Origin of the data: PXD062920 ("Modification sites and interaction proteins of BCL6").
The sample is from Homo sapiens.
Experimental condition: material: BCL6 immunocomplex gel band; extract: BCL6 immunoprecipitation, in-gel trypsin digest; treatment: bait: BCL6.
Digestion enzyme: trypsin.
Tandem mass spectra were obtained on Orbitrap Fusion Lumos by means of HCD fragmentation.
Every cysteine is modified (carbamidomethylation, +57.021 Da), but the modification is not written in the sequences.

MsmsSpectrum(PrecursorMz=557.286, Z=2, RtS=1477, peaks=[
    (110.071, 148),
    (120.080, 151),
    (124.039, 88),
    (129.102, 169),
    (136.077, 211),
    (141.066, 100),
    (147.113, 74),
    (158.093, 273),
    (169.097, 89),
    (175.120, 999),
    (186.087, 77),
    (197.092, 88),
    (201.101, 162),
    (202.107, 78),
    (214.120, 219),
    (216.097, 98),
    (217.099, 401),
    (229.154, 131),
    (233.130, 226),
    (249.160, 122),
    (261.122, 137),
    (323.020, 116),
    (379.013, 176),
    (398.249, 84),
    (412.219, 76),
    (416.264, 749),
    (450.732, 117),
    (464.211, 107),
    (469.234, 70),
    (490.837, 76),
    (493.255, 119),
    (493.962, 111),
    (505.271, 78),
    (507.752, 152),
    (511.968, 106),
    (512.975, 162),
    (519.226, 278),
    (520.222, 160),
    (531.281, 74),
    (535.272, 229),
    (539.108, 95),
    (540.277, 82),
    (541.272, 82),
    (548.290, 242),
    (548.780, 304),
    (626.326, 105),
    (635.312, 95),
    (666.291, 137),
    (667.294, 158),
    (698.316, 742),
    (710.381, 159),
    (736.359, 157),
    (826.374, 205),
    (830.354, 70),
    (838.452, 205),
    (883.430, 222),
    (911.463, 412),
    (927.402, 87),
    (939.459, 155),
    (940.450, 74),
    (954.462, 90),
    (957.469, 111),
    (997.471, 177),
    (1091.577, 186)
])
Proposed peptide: VNFTVDQIR with a sodium ion in place of a proton (+21.982 Da); the site is not settled
Est. probability: 90%
Other contenders: none
Source protein: Elongation factor 2 (EEF2, P13639)
Protein positions: 2-10
Measured neutral mass: 1112.557 Da
Fragment annotation:
120.080	imm F
158.093	y1-NH3
175.120	y1
197.092	b2-NH3
214.120	b2
416.264	y3
450.732	y7²⁺
507.752	y8²⁺
548.290	p-H2O²⁺
548.780	p-NH3²⁺
635.312	y5-NH3
698.316	b6
736.359	y6-NH3
826.374	b7
883.430	y7-NH3
911.463	a8
939.459	b8
997.471	y8-NH3